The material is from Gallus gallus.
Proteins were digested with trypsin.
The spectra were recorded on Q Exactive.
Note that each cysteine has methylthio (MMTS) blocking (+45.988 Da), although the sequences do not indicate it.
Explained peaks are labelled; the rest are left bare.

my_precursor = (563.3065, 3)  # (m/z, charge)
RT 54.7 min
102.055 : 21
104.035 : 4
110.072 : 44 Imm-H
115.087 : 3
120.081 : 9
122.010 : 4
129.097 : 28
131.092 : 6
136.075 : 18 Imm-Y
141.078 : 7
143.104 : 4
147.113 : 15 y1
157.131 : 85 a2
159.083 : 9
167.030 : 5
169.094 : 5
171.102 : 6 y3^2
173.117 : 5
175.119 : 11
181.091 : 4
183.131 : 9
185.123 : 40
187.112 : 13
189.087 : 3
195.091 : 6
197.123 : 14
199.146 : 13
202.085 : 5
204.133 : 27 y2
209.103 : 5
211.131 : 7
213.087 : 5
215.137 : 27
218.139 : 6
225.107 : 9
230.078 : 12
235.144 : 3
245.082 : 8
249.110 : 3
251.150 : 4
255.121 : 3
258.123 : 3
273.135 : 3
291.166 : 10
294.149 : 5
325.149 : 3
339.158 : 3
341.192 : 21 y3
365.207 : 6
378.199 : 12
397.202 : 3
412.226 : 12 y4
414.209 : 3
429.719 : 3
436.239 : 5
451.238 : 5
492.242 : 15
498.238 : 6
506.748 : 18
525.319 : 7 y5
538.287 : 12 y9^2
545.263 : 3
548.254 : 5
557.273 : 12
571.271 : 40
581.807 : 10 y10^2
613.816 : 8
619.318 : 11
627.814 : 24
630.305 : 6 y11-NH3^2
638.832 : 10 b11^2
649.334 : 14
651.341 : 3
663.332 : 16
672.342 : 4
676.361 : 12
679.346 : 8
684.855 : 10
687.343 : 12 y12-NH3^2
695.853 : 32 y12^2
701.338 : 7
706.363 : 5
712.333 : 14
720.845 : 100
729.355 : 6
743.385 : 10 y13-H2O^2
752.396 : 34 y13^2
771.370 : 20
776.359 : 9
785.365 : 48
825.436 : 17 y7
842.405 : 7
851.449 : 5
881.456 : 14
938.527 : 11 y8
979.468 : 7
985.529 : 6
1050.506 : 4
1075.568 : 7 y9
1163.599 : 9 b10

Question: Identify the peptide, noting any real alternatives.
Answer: ALLNNSHLYHLAHGK
Estimated confidence: near certain
Probable co-eluting peptide: RQAQQERDELADEIANSSGK [z=4] - 291.166 [y3], 378.199 [y4], 492.242 [y5], 676.361 [y7]